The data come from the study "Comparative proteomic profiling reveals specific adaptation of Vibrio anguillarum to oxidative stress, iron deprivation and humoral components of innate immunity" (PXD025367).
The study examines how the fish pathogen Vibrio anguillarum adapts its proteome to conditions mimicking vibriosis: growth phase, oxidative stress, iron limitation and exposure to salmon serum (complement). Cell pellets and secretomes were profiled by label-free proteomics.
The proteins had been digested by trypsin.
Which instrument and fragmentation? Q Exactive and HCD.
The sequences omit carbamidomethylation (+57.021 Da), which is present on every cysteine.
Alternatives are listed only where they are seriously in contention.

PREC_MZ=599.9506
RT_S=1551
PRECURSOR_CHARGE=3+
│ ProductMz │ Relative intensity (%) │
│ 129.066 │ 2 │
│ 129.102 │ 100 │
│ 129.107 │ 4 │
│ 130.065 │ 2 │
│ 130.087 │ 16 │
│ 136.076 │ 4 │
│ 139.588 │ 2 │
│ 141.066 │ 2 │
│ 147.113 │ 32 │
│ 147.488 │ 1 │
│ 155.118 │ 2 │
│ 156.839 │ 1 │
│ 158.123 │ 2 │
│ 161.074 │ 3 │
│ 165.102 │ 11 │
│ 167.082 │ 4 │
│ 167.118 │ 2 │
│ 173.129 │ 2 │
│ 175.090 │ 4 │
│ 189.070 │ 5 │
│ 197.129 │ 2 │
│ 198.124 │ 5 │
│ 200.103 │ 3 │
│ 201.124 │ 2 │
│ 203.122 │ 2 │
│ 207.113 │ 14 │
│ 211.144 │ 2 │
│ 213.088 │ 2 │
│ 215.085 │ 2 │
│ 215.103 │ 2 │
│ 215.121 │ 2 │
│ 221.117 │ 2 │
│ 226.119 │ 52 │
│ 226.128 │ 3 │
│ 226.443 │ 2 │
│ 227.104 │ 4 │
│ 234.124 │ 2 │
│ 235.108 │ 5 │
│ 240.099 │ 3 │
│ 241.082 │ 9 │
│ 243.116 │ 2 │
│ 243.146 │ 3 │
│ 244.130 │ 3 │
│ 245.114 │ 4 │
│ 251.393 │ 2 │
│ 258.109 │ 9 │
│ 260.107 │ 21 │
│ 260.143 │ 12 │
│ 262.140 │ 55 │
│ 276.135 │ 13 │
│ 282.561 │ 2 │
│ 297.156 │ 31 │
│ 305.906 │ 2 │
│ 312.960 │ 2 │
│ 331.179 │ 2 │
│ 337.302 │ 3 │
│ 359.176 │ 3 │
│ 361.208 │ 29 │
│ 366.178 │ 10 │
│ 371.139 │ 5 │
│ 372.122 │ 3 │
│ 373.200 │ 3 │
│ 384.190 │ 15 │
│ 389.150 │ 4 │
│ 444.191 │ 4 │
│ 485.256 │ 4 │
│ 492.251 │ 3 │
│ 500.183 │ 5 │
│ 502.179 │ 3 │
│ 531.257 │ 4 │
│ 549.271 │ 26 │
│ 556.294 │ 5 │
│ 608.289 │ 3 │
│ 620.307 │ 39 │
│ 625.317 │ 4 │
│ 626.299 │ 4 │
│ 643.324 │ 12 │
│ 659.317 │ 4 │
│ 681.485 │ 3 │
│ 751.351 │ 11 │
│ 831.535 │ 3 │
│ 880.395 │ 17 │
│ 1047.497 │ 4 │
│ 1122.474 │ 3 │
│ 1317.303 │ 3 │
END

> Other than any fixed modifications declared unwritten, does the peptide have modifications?
Modifications to report: none.

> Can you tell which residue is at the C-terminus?
Lysine, written K.

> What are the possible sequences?
KMPQASFQEMAGMVDK (firm)

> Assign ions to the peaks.
147.113,y1
262.140,y2
361.208,y3
492.251,y4
549.271,y5
620.307,y6
751.351,y7
880.395,y8
260.143,b2
485.256,b4
556.294,b5
643.324,b6
1047.497,b9
129.102,y1-H2O
130.087,y1-NH3
244.130,y2-H2O
245.114,y2-NH3
531.257,y5-H2O
243.116,b2-NH3
234.124,b4-H2O 2+
625.317,b6-H2O
626.299,b6-NH3
260.107,int(MAG)
297.156,int(PQA)
359.176,int(AGMV)
371.139,int(QEM-H2O)
384.190,int(PQAS)
389.150,int(QEM)
659.317,int(PQASFQ)

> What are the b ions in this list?
b2, b4, b5, b6 and b9.

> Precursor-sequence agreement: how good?
Compared with the calculated m/z (599.9493), the error amounts to +2.2 ppm.

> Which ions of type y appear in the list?
y1, y2, y3, y4, y5, y6, y7 and y8.

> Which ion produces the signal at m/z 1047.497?
m/z 1047.497, ion b9, the first 9 residues (KMPQASFQE), charge 1+.